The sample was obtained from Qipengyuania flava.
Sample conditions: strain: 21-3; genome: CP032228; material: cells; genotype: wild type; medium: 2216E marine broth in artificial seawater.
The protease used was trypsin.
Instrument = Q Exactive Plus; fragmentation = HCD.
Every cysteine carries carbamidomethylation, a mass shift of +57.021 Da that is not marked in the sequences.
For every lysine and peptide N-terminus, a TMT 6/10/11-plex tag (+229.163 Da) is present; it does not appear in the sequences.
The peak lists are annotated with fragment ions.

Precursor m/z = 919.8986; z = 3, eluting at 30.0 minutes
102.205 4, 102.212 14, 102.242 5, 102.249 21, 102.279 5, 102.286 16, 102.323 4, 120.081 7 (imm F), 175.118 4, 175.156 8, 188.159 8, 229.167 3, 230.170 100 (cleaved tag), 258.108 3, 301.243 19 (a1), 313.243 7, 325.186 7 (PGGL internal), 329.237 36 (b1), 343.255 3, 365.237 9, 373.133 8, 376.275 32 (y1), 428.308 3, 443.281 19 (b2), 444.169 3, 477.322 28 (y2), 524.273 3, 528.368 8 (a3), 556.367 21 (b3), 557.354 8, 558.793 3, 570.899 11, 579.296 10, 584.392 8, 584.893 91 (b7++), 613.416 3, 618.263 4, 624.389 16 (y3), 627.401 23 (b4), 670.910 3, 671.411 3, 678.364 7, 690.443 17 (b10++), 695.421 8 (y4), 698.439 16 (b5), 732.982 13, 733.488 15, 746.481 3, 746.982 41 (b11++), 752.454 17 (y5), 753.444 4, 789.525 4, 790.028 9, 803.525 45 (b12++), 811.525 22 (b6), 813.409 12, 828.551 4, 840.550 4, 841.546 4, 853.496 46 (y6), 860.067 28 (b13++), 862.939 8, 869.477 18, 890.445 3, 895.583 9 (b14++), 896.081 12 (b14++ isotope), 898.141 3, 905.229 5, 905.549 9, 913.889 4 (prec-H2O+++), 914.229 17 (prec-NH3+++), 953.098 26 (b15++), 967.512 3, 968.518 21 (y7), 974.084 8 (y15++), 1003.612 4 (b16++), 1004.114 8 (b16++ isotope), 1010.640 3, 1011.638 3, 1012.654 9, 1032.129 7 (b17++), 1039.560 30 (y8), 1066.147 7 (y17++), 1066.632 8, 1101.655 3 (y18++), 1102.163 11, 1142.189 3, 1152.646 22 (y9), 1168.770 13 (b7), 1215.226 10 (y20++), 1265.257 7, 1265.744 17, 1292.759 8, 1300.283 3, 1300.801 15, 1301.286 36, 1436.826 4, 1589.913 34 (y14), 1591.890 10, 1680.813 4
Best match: VNLAALKPGGLIIADTGAFTK, very high
Calculated monoisotopic mass: 2756.6773 Da
Mass error: -1.2 ppm
Matched intensity: 66%
Order not fixed by the main ion series: P8-G10